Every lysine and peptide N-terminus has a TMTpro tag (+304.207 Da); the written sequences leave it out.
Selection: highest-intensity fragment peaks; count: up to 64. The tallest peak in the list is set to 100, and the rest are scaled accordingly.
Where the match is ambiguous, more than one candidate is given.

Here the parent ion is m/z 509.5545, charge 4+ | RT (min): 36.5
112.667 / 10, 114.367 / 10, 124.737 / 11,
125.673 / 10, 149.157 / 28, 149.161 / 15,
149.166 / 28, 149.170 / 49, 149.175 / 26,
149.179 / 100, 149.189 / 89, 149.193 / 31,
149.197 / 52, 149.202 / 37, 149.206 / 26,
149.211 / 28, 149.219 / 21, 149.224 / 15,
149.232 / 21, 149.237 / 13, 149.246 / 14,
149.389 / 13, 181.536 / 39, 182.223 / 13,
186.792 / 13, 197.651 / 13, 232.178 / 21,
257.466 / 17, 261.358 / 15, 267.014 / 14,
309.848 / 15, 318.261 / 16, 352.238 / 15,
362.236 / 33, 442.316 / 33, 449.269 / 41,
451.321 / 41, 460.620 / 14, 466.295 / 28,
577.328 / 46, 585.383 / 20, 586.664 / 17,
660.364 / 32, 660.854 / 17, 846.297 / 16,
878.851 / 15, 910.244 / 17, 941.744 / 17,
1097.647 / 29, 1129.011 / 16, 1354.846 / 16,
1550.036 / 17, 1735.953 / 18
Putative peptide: GSQTTSGTQKK (0.99)
PTMs: only the fixed ones
Molecular formula: C68[13C]21H154N18[15N]6O28
Monoisotopic mass: 2034.1891 Da
Mass error: -0.1 ppm
Intensity explained: 19%
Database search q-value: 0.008
Protein match: Protein piccolo (Pclo, Q9QYX7)
Position in protein: 3637-3647
Protein's organism: Mus musculus
Neutral mass: 2034.189 Da
Order not fixed by the main ion series: T4-S6, G7-Q9
Peak assignments: b1 (362.236), y2 2+ (442.316), b2 (449.269), y1 (451.321), b3 (577.328), y5 2+ (585.383), b4-H2O (660.364)

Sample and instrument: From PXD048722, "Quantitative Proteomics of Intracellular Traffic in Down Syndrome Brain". Origin (species): Mus musculus. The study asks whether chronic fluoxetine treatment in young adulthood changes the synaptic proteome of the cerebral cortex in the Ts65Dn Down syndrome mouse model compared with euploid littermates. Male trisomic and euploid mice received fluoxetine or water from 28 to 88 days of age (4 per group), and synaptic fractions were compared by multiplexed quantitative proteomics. Recorded for this sample: strain: Ts65Dn x B6C3F1 offspring; material: cerebral cortex synaptic fraction; extract: Triton-insoluble synaptic fraction. The proteins had been digested by trypsin. Instrument: Orbitrap Fusion.